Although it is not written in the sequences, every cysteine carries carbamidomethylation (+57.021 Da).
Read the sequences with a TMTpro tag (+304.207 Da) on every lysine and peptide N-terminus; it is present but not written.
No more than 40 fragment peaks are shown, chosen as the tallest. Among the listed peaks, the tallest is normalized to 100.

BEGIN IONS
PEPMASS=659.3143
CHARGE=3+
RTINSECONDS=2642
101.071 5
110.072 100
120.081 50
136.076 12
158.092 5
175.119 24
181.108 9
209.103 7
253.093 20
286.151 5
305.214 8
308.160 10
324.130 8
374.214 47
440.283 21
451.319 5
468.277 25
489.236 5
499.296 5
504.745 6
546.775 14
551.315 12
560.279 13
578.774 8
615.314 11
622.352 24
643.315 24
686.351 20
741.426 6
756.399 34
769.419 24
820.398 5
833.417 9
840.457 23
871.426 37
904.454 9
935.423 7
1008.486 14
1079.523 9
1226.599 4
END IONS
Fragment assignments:
175.119 y1
374.214 y3
489.236 y4
560.279 y5
820.398 y7
935.423 y8
468.277 b1
615.314 b2
686.351 b3
833.417 b4
904.454 b5
578.774 b7^2+
158.092 y1-NH3
286.151 y2-NH3
643.315 y6-CH4SO
756.399 y7-CH4SO
871.426 y8-CH4SO
1008.486 y9-CH4SO
1079.523 y10-CH4SO
551.315 b2-CH4SO
622.352 b3-CH4SO
769.419 b4-CH4SO
840.457 b5-CH4SO
440.283 a1
181.108 internal AH-CO
209.103 internal AH
253.093 internal HD
324.130 internal AHD
101.071 imm Q
110.072 imm H
120.081 imm F
136.076 imm Y
305.214 intact tag
Interpretation: YM(+15.99)AFAHDLM(+15.99)ADAQR
Certainty: 99%
Calculated mass: 1974.9253 Da
Mass error: -2.1 ppm
Backbone bonds with an ion: 11 of 13
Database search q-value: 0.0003
Source protein: Arylsulfatase A (ARSA, P15289)
Position in protein: 201-214

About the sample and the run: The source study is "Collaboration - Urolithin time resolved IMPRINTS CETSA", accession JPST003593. The biological material was derived from Homo sapiens. Experimental condition: strain: HEK293; material: cells; fraction: 8. Proteolysis: trypsin. Which instrument and fragmentation? Q Exactive and HCD.